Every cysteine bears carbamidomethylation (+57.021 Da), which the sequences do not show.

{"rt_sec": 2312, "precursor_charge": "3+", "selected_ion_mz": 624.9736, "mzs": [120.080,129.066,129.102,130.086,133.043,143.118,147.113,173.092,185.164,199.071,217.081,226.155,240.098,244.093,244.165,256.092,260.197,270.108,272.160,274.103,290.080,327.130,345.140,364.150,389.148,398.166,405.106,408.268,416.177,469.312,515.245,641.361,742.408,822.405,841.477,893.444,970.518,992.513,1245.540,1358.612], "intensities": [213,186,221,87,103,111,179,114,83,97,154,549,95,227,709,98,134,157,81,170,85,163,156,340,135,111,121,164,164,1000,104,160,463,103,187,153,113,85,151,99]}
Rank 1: AGDTAVLDCEVTGDPKPK
Confidence: 99%
Chemical formula: C78H129N21O30S
Theoretical neutral mass: 1871.8935 Da
Error: +2.9 ppm
Explained intensity: 78%
Backbone bonds with an ion: 12 of 17
From protein: Immunoglobulin superfamily member 10 (IGSF10, Q6WRI0)
Location: 2155-2172
Protein's organism: Homo sapiens
Observed mass: 1871.899 Da
Peaks accounted for: 129.07: b2; 129.10: y1-18; 130.09: y1-17; 133.04: immonium C(cam); 147.11: y1; 173.09: TA internal; 199.07: DT-18 internal; 217.08: DT internal; 226.16: y2-18; 244.09: b3; 244.17: y2; 256.09: GDT-18 internal; 270.11: GDP internal; 272.16: TAV internal; 274.10: GDT internal; 290.08: CE internal; 327.13: b4-18; 345.14: b4; 389.15: LDC internal; 398.17: b5-18; 405.11: DCE internal; 416.18: b5; 469.31: y4; 515.25: b6; 641.36: y6; 742.41: y7; 841.48: y8; 970.52: y9

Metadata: Species of origin: Homo sapiens. Sample details: clinical group: histologically normal; time: adult; material: ovary; extract: basic reversed-phase peptide fractionation; method: basic reversed-phase fractionation, LTQ Orbitrap Elite; fraction: 17. Digestion was done with trypsin. Fragmentation by HCD.